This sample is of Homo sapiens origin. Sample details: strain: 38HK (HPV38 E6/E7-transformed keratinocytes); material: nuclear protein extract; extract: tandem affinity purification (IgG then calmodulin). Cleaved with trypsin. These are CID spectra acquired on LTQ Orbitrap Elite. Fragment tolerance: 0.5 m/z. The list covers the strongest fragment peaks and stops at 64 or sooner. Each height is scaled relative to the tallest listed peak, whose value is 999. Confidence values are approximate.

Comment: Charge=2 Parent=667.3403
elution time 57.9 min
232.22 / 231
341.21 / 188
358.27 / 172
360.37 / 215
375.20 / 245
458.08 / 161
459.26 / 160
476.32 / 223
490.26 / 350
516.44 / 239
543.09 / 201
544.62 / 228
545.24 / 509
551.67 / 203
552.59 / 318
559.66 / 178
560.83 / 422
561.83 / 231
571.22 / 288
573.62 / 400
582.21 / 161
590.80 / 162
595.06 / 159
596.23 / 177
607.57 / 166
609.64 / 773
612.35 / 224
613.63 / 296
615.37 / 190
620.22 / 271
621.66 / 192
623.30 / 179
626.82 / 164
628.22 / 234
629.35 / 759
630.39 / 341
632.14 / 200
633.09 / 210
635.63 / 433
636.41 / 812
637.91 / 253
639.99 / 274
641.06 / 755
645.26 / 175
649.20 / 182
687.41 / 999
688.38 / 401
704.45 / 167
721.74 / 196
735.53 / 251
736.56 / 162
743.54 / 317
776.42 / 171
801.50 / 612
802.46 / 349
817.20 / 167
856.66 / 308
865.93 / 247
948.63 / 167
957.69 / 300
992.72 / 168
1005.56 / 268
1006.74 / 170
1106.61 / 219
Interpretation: [Carbamidomethyl]-LGTGFNPNTLDK (0.70)
Assignments: a4 or y3-NH3 at 358.27, y3 at 375.20, y4 at 476.32, b6-H2O at 629.35, b6-H2O isotope at 630.39, y6 at 687.41, y6 isotope at 688.38, y7 at 801.50, y7 isotope at 802.46, y8 at 948.63, y9 at 1005.56, y9 isotope at 1006.74, y10 at 1106.61